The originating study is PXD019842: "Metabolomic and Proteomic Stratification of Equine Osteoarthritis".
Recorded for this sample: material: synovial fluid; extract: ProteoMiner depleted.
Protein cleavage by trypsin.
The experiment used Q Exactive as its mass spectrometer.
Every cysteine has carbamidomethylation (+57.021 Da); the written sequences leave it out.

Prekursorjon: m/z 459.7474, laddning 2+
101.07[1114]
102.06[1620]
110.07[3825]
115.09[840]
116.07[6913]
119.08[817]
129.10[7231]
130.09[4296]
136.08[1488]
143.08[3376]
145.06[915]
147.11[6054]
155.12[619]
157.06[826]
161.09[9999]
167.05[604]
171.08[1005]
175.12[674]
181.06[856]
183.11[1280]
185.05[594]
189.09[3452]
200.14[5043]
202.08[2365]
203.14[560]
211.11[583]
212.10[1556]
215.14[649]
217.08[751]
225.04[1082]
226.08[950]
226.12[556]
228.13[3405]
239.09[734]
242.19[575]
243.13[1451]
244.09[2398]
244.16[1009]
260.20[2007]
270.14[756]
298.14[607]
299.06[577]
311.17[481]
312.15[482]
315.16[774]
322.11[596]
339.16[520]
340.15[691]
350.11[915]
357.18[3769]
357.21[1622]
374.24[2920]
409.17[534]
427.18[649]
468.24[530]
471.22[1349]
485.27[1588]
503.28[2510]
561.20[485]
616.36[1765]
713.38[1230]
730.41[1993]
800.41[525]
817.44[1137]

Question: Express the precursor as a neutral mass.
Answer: 917.480 Da. Working: subtract the proton mass 1.00728 from the m/z, then multiply by 2.

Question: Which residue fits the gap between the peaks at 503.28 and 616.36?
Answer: Gap: 113.08 | Match: leucine or isoleucine (L/I) | Residue mass: 113.08

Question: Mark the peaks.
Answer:
* 147.11 = y(1) +K
* 260.20 = y(2) +I
* 374.24 = y(3) +N
* 503.28 = y(4) +E
* 616.36 = y(5) +L
* 730.41 = y(6) +N
* 817.44 = y(7) +S
* 189.09 = b(2) +TS
* 129.10 = y(1)-H2O
* 130.09 = y(1)-NH3
* 242.19 = y(2)-H2O
* 357.21 = y(3)-NH3
* 485.27 = y(4)-H2O
* 713.38 = y(6)-NH3
* 800.41 = y(7)-NH3
* 171.08 = b(2)-H2O
* 161.09 = a(2)
* 315.16 = SNL internal
* 339.16 = NLE-H2O internal
* 357.18 = NLE internal
* 471.22 = NLEN internal
* 102.06 = imm E

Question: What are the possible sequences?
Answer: TSNLENIK (confident)